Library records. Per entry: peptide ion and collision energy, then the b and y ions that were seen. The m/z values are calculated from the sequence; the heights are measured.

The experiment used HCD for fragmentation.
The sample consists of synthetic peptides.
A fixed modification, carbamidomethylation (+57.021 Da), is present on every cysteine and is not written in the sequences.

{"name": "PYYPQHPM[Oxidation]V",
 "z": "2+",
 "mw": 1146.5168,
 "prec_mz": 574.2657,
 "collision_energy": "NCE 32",
 "Mz": [261.123, 265.122, 362.174, 362.676, 393.682, 424.187, 444.208, 499.233, 515.726, 521.239, 627.292, 649.298, 724.345, 786.357, 887.408, 1050.471],
 "rel_int": [100, 8, 58, 3, 2, 17, 3, 22, 2, 1, 4, 4, 88, 10, 52, 24],
 "ion": ["b2", "y2", "y3", "y6^2", "b6^2", "b3", "y7^2", "y4", "b8^2", "b4", "y5", "b5", "y6", "b6", "y7", "y8"]}

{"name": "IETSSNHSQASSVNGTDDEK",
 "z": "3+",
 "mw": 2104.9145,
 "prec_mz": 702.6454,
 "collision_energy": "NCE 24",
 "Mz": [243.134, 276.155, 344.182, 389.664, 391.182, 439.199, 482.715, 492.723, 506.209, 526.231, 528.241, 571.757, 607.257, 615.273, 664.278, 664.807, 721.829, 750.340, 778.321, 794.845, 838.361, 877.390, 881.877, 915.890, 932.401, 964.422, 996.922, 1051.454, 1055.475, 1122.491, 1229.539],
 "rel_int": [40, 4, 4, 1, 2, 2, 1, 3, 2, 2, 6, 2, 2, 4, 10, 2, 2, 1, 26, 2, 5, 6, 15, 1, 100, 6, 22, 6, 2, 4, 2],
 "ion": ["b2", "y2", "b3", "y7^2", "y3", "y8^2", "y9^2", "b9^2", "y4", "y10^2", "b10^2", "b11^2", "y5", "b12^2", "y6", "b13^2", "b14^2", "b15^2", "y7", "y15^2", "y16^2", "y8", "y17^2", "b18^2", "y18^2", "y9", "y19^2", "y10", "b10", "y11", "b12"]}

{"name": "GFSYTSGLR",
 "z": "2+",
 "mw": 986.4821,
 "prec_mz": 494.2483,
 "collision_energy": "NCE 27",
 "Mz": [175.119, 205.097, 292.129, 345.224, 392.203, 432.257, 533.304, 696.367, 783.400],
 "rel_int": [3, 30, 13, 6, 1, 20, 58, 33, 100],
 "ion": ["y1", "b2", "b3", "y3", "y7^2", "y4", "y5", "y6", "y7"]}

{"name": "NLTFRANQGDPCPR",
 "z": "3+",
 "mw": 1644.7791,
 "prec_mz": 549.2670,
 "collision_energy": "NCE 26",
 "Mz": [228.134, 265.131, 272.172, 329.182, 529.255, 585.775, 644.282, 659.309, 701.304, 709.833, 766.375, 817.432, 1117.538],
 "rel_int": [13, 7, 1, 2, 53, 3, 2, 19, 12, 100, 4, 1, 1],
 "ion": ["b2", "y4^2", "y2", "b3", "y4", "y10^2", "y5", "y11^2", "y6", "y12^2", "y13^2", "b7", "b10"]}

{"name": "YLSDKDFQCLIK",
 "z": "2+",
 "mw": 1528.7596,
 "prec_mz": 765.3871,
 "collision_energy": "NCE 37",
 "Mz": [147.113, 260.197, 277.155, 364.187, 373.281, 479.214, 499.235, 526.284, 533.312, 579.250, 583.797, 607.309, 627.313, 661.370, 683.855, 722.336, 808.439, 869.404, 923.466, 997.463, 1051.560, 1157.493, 1166.587, 1253.620, 1270.577, 1366.703],
 "rel_int": [100, 62, 75, 11, 20, 10, 6, 20, 55, 3, 9, 5, 20, 21, 10, 25, 47, 13, 64, 18, 28, 9, 16, 50, 3, 5],
 "ion": ["y1", "y2", "b2", "b3", "y3", "b4", "b8^2", "y8^2", "y4", "b9^2", "y9^2", "b5", "y10^2", "y5", "y11^2", "b6", "y6", "b7", "y7", "b8", "y8", "b9", "y9", "y10", "b10", "y11"]}

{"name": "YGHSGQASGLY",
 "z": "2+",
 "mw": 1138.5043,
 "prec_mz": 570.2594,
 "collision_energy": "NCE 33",
 "Mz": [182.081, 295.165, 358.151, 423.180, 445.183, 502.204, 630.263, 701.300, 788.332, 845.354, 958.438],
 "rel_int": [100, 10, 12, 6, 8, 8, 18, 19, 9, 95, 34],
 "ion": ["y1", "y2", "b3", "b9^2", "b4", "b5", "b6", "b7", "b8", "b9", "b10"]}

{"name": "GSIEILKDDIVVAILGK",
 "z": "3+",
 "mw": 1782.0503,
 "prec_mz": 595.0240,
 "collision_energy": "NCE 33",
 "Mz": [145.061, 147.113, 204.134, 258.145, 300.708, 317.218, 350.242, 371.229, 387.187, 430.302, 486.256, 500.271, 501.340, 542.798, 585.858, 592.332, 600.408, 613.356, 642.400, 698.942, 699.476, 741.451, 763.464, 812.560, 820.006, 856.477, 927.587, 971.504, 1042.614, 1084.589, 1170.709, 1183.657, 1283.793],
 "rel_int": [4, 8, 42, 5, 5, 55, 3, 2, 17, 32, 6, 15, 74, 1, 20, 2, 100, 11, 13, 11, 56, 4, 24, 4, 3, 5, 5, 66, 16, 34, 6, 8, 1],
 "ion": ["b2", "y1", "y2", "b3", "y6^2", "y3", "y7^2", "b7^2", "b4", "y4", "b9^2", "b5", "y5", "b10^2", "y11^2", "b11^2", "y6", "b6", "y12^2", "y13^2", "y7", "b7", "y14^2", "y8", "y15^2", "b8", "y9", "b9", "y10", "b10", "y11", "b11", "y12"]}

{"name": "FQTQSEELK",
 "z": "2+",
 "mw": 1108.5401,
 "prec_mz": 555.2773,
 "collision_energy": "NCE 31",
 "Mz": [147.113, 260.197, 276.134, 377.182, 389.239, 417.714, 518.282, 605.314, 733.373, 834.420, 962.479],
 "rel_int": [26, 13, 40, 5, 4, 2, 5, 21, 13, 100, 6],
 "ion": ["y1", "y2", "b2", "b3", "y3", "y7^2", "y4", "y5", "y6", "y7", "y8"]}